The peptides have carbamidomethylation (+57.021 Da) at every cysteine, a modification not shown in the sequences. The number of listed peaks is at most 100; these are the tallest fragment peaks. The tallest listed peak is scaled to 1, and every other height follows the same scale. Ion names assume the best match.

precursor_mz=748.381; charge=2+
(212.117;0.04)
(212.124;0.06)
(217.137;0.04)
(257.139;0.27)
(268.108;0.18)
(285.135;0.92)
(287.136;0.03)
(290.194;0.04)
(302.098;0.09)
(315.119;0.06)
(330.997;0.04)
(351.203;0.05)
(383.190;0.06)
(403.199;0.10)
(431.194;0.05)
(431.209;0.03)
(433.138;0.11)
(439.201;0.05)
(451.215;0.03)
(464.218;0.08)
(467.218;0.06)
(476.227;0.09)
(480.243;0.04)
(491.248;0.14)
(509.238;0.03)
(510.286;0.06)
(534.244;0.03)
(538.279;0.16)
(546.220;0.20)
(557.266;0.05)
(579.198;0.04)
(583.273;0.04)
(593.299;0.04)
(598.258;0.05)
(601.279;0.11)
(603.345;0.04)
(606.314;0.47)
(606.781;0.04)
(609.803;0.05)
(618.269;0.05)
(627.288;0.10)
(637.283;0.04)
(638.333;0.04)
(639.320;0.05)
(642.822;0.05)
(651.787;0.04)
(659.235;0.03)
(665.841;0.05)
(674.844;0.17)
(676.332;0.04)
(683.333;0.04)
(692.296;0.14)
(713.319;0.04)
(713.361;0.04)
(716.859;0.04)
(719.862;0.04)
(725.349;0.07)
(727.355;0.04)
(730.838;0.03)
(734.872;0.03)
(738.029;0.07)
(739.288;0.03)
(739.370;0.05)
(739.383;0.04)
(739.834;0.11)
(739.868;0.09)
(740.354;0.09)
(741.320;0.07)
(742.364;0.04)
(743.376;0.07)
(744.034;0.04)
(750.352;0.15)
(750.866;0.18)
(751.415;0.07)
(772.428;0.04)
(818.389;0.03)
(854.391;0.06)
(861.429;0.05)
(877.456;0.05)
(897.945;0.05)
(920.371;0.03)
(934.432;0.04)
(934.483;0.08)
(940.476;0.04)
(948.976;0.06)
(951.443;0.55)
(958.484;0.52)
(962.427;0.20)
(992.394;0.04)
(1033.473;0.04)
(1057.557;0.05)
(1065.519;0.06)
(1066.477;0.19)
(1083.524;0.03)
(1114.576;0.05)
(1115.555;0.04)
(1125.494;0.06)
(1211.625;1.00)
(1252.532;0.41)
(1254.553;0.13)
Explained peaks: 464.218 is y4; 601.279 is y5; 861.429 is y7; 958.484 is y8; 1057.557 is y9; 1114.576 is y10; 1211.625 is y11; 606.314 is y11^2; 674.844 is y12^2; 285.135 is b2; 538.279 is b5; 609.803 is b11^2; 583.273 is y5-H2O; 940.476 is y8-H2O; 665.841 is y12-H2O^2; 257.139 is a2; 510.286 is a5; 739.370 is precursor-H2O^2; 739.868 is precursor-NH3^2; 351.203 is int. PGVP
Ranking:
1) FHPGVPIFHEGMK [99%]
Calculated mass: 1494.7442 Da
Cleavages seen: 9 of 12
Stretches of unproven order: I7-F8, E10-G11, M12-K13
Apparently also in the isolation window: IMGEDPESFTQDK [z=2] - 431.194 is b4; 491.248 is y4; 546.220 is b5; 725.349 is y6; 854.391 is y7; 951.443 is y8; 1252.532 is y11

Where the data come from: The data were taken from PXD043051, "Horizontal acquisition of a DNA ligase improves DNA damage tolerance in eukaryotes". Biological source: Adineta vaga. The protein sample was treated with trypsin for digestion. Mass spectrometer: timsTOF Pro.